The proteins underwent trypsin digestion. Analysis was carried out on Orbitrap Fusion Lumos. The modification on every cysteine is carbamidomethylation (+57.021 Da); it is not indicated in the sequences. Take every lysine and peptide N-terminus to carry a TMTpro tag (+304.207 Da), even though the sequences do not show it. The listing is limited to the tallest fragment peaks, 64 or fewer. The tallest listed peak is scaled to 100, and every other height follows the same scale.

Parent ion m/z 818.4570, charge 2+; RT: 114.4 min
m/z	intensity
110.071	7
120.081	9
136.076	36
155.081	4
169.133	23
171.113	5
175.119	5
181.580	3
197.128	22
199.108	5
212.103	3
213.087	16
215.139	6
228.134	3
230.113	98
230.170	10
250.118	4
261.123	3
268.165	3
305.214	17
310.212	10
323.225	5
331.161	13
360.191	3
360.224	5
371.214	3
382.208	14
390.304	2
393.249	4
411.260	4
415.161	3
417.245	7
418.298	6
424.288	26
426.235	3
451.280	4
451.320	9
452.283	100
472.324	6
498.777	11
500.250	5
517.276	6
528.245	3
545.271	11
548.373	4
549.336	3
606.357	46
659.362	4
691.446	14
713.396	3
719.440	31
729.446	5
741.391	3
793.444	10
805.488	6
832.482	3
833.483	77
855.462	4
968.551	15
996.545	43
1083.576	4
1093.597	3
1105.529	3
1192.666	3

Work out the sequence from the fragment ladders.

The precursor at m/z 818.4570 with charge 2+ has a neutral mass of 1634.899 Da.

b ions: N-terminus first, starting mass one proton (1.007):
b1 452.283: +451.276 = F with the terminal +304.21
b2 549.336: +97.053 = P
b3 606.357: +57.021 = G
b4 719.440: +113.083 = L/I
b5 833.483: +114.043 = N
b6 996.545: +163.062 = Y
b7 1093.597: +97.052 = P
b8 1192.666: +99.069 = V
Whole peptide (MH+, less water) minus the last b ion: 425.23 = an unresolved gap

So far the sequence reads FPGLNYPV<gap 425.23>, with masses in place of the unread parts. L stands for leucine or isoleucine, which have the same mass.

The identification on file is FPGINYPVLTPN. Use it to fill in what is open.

Gap 425.23 -> LTPN (425.227)
Total: 1634.899 Da calculated, 1634.899 Da from the precursor.

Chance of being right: 0.99
Annotation:
m/z 452.283: b1
m/z 230.113: y2
m/z 833.483: b5
m/z 606.357: b3
m/z 996.545: b6
m/z 136.076: imm Y
m/z 719.440: b4
m/z 424.288: a1
m/z 169.133: int PV-CO
m/z 197.128: int PV
m/z 305.214: tag ion
m/z 213.087: y2-NH3
m/z 968.551: a6
m/z 382.208: int PGIN
m/z 691.446: a4
m/z 331.161: y3
m/z 545.271: int PGINY
m/z 310.212: int PVL
m/z 120.081: imm F
m/z 805.488: a5
m/z 215.139: int LT
m/z 171.113: int GI
m/z 199.108: int TP
m/z 411.260: int PVLT
m/z 155.081: int PG
m/z 1192.666: b8
m/z 426.235: y4-H2O
m/z 228.134: int IN
m/z 261.123: int YP
m/z 212.103: y2-H2O
m/z 360.191: int YPV
m/z 268.165: int PGI
m/z 1093.597: b7
m/z 549.336: b2